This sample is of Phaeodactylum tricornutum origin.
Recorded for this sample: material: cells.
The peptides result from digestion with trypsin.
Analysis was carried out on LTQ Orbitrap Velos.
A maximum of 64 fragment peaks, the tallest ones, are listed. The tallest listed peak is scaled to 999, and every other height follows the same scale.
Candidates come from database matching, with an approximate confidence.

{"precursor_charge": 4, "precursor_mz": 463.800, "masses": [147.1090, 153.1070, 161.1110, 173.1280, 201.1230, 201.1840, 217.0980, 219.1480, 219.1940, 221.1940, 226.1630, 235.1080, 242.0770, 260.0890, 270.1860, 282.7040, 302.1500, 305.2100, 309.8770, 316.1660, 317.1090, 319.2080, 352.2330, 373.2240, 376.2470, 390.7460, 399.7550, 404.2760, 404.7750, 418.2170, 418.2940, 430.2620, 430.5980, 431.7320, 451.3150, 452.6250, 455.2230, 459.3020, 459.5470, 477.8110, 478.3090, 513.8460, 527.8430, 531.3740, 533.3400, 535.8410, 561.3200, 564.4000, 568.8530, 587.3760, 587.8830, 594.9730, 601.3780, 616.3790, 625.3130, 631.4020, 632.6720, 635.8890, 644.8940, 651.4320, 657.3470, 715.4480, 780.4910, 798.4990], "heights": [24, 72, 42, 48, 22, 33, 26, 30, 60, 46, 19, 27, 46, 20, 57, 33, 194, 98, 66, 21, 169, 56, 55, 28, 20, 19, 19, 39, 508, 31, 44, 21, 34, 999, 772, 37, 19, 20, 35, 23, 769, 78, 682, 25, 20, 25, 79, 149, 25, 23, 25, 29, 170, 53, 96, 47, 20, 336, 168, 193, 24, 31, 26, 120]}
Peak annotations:
451.32 y1
226.16 y1++
564.40 y2
282.70 y2++
651.43 y3
798.50 y4
399.76 y4++
376.25 b1
404.78 b2++
478.31 b3++
527.84 b4++
601.38 b5++
644.89 b6++
780.49 y4-H2O
390.75 y4-H2O++
635.89 b6-H2O++
459.30 p-H2O++++
459.55 p-NH3++++
173.13 int. SI-CO
201.12 int. SI
217.10 int. FS-H2O
235.11 int. FS
305.21 intact tag
First choice: [iTRAQ8plex]-AK[iTRAQ8plex]FVFSIK[iTRAQ8plex]
Estimated probability: 0.99
Other candidates: n/a
Modifications: an iTRAQ 8-plex tag on the N-terminus, an iTRAQ 8-plex tag on K2 and an iTRAQ 8-plex tag on K8
Theoretical neutral mass: 1851.1750 Da
Cleavages seen: 7 of 7
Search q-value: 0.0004
Precursor neutral mass: 1851.171 Da